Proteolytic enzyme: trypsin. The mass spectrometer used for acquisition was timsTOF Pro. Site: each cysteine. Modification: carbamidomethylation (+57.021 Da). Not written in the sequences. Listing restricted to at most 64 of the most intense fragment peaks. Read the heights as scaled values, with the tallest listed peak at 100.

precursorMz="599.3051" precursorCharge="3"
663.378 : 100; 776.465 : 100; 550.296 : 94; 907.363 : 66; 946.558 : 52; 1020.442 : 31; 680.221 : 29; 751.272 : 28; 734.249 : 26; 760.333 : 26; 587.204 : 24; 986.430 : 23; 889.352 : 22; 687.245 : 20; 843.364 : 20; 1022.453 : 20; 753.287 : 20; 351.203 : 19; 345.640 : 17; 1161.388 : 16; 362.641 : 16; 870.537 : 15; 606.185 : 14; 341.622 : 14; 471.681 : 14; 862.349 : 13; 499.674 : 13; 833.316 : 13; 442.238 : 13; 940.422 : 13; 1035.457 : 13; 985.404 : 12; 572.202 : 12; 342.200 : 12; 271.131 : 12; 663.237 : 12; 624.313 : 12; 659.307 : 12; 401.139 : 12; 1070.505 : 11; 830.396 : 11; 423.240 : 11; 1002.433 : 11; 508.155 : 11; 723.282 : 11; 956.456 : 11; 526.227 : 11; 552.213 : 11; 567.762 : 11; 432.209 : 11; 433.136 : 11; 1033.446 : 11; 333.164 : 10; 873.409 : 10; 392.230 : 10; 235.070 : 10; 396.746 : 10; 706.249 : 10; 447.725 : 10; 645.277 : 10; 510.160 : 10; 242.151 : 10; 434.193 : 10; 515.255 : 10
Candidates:
#1 GNVM[Oxidation]DM[Oxidation]AVGIIIGAAFGK - high
Modified residues: oxidation on M4 and oxidation on M6
Precursor error: -4.1 ppm
Bond coverage: 7 of 17
Precursor neutral mass: 1794.893 Da
Marked peaks: 242.151 = internal IGA, 351.203 = y3, 550.296 = y6, 663.378 = y7, 723.282 = a7, 734.249 = b7-NH3, 751.272 = b7, 776.465 = y8, 833.316 = b8-NH3, 843.364 = b9-CH4SO, 889.352 = b9-H2O, 907.363 = b9, 946.558 = y10, 1002.433 = b10-H2O, 1020.442 = b10